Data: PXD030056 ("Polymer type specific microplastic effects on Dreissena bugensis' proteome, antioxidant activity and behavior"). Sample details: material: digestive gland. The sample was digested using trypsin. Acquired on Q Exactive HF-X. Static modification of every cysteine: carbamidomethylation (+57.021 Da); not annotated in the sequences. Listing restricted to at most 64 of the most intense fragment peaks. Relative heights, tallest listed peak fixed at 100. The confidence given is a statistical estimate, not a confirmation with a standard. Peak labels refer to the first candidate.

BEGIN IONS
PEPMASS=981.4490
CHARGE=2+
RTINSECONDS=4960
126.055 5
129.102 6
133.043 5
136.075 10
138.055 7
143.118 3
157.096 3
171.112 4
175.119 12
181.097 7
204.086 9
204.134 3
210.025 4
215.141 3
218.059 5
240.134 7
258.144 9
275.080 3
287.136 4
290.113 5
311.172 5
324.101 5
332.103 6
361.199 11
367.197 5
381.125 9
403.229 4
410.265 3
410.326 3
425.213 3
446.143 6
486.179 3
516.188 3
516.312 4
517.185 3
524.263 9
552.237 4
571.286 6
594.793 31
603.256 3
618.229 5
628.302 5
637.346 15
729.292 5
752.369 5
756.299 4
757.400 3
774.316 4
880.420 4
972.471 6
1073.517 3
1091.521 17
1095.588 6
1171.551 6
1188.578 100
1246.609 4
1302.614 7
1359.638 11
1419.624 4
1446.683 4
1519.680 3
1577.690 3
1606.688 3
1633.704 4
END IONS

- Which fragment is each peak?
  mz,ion
175.12,y1 +R
361.20,y2 +W
524.26,y3 +Y
637.35,y4 +L
752.37,y5 +D
880.42,y6 +Q
1091.52,y8 +PN
1188.58,y9 +P
594.79,y9++
1302.61,y10 +N
1359.64,y11 +G
1519.68,y12 +C
1633.70,y14 +GG
157.10,b2 +GV
258.14,b3 +T
603.26,b7
774.32,b9 +GN
1073.52,y8-H2O
1171.55,y9-NH3
240.13,b3-H2O
311.17,b4-H2O
425.21,b6-H2O
756.30,b9-H2O
129.10,a2
218.06,internal-GC
275.08,internal-GGC
287.14,internal-TAGG
332.10,internal-CGN
552.24,internal-PPNQD
133.04,immonium C(cam)
136.08,immonium Y

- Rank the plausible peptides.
  #1 GVTAGGCGNPPNQDLYWR [0.99]

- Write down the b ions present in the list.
  b2, b3, b7 and b9.